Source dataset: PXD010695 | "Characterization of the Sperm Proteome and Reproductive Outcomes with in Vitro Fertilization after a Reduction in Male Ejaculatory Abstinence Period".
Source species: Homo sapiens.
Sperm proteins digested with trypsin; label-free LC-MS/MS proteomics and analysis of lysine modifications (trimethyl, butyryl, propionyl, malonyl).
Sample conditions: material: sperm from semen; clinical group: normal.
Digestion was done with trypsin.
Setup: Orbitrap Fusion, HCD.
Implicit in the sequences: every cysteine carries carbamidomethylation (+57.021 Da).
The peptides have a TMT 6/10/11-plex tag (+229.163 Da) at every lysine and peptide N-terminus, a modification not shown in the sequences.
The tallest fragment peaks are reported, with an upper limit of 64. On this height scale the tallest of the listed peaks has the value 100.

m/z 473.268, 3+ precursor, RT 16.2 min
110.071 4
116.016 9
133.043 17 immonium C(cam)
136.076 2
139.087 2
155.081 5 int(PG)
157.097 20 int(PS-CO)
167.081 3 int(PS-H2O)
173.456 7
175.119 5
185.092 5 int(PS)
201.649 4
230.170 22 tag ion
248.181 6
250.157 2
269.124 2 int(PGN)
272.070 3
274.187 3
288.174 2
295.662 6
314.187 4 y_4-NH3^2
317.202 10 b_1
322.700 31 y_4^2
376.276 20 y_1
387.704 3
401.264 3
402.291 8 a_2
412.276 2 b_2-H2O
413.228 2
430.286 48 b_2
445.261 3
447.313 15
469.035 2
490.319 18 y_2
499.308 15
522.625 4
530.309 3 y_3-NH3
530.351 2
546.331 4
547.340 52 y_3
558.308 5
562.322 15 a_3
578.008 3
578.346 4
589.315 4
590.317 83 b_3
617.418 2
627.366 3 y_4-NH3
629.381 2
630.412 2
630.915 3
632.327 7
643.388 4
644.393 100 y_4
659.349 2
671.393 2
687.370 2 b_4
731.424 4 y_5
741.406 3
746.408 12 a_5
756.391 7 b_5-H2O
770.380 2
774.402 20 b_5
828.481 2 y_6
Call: SICPSPGNK, 0.99
Chemical formula: C55[13C]8H106N14[15N]2O18S
Protein match: A-kinase anchor protein 4 (AKAP4, Q5JQC9)
Taxon: Homo sapiens
Cleavage: one end was not made by the enzyme
Residues the ladder does not order: none